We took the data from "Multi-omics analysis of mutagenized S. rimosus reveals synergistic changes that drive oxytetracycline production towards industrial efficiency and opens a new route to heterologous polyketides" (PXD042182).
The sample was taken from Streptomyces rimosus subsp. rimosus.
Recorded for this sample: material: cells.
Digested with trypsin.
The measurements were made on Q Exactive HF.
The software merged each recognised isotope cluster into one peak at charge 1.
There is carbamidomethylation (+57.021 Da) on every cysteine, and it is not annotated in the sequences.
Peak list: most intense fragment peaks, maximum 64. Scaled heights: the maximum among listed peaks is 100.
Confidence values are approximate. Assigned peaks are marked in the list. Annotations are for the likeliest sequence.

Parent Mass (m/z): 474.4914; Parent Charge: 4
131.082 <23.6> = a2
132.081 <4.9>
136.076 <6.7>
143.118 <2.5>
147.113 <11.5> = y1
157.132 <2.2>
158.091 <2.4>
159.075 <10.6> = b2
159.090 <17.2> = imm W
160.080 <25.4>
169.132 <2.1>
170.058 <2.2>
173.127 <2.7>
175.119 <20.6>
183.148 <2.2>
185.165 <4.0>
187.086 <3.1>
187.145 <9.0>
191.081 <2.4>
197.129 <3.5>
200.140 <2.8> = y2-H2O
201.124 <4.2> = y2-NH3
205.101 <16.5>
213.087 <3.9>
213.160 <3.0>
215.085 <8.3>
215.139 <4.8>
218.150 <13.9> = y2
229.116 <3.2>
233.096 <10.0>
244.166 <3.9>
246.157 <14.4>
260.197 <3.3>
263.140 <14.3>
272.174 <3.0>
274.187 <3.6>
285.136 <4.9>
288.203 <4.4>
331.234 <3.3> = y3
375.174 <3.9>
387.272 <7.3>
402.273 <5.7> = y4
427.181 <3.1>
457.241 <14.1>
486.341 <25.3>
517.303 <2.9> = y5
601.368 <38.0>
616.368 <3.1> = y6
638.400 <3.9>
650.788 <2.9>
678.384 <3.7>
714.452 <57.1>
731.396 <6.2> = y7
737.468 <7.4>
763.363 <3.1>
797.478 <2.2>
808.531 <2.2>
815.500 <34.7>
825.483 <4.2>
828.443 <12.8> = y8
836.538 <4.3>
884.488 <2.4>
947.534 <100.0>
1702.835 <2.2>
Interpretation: SAWTVHFHTPDVDALAK - secure, 99%
Modified residues: none
Chemical formula: C87H127N23O25
Mass error: -0.4 ppm
Explained intensity: 18%
Bonds covered: 9 of 16